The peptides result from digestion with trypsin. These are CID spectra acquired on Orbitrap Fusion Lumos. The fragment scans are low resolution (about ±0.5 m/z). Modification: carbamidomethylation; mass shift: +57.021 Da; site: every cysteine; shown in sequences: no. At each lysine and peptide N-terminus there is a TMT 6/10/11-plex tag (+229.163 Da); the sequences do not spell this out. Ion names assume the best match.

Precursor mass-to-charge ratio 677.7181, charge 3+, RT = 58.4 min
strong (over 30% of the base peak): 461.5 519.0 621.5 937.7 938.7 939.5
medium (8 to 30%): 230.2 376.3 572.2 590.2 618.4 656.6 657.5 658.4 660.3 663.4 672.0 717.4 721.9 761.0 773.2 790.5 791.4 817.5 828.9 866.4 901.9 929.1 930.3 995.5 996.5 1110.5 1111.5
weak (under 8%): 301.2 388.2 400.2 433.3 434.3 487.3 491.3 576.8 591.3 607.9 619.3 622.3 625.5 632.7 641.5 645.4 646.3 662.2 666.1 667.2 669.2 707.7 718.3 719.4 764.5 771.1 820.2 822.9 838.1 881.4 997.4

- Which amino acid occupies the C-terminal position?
  Lysine, i.e. K.

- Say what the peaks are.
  [(461.5, "y4++"), (519.0, "y5++"), (995.5, "b7"), (866.4, "y11++"), (773.2, "y9++"), (1110.5, "b8"), (828.9, "b11++"), (672.0, "prec-H2O+++"), (376.3, "y1"), (618.4, "b4"), (590.2, "a4"), (717.4, "b5"), (707.7, "y8++"), (487.3, "b3"), (301.2, "b1"), (388.2, "b2"), (619.3, "b4 isotope")]

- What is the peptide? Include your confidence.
  ASVMVYDDTSKK (99%)

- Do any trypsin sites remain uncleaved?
  Total missed: 1 (after K11).

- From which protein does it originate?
  Ena/VASP-like protein (EVL, Q9UI08), residues 11 to 22.

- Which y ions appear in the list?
  y1, y4, y5, y8, y9 and y11.

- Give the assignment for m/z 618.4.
  The identity of the m/z 618.4 peak is b4: the first 4 residues (ASVM), charge 1+.